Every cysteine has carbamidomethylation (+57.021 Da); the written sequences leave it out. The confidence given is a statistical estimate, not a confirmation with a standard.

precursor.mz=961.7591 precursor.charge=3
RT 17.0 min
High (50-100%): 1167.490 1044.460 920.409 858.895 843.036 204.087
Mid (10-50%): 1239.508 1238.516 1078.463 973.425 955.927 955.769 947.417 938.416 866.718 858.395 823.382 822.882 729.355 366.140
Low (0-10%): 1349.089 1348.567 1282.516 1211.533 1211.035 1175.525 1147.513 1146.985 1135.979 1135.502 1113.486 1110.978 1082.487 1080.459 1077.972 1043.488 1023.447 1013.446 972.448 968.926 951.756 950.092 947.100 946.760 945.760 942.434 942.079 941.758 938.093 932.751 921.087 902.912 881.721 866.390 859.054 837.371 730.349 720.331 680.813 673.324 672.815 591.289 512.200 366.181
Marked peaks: 591.29 (y(6)) | 672.82 (b(13)(2+)) | 720.33 (y(7)) | 729.36 (b(7)) | 858.40 (b(8)) | 858.90 (b(17)(2+)) | 920.41 (y(19)(2+)) | 955.77 (parent-18(3+)) | 968.93 (y(20)-18(2+)) | 1013.45 (y(21)(2+)) | 1023.45 (y(10)) | 1044.46 (b(10)) | 1077.97 (y(22)(2+)) | 1080.46 (y(11)) | 1082.49 (b(22)(2+)) | 1146.99 (b(23)(2+)) | 1167.49 (y(12)) | 1211.04 (b(24)(2+)) | 1211.53 (b(24)(2+)+i) | 1282.52 (y(13)) | 1348.57 (y(27)-17(2+))
Putative peptide: AVADTRDQ[Deamidated]ADGSRASVDSGSSEEQGGSSR
Assignment confidence: probable
Lower-ranked matches: -
Modified residues: deamidation on Q8
Calculated monoisotopic mass: 2882.2510 Da
Mass error: +1.5 ppm
Protein match: Polymeric immunoglobulin receptor (PIGR, P01833)
Position in protein: 610-638
Observed mass: 2882.255 Da

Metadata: Taxonomy: Homo sapiens. Sample conditions: material: breast milk. The protease used was trypsin. The fragmentation method was HCD.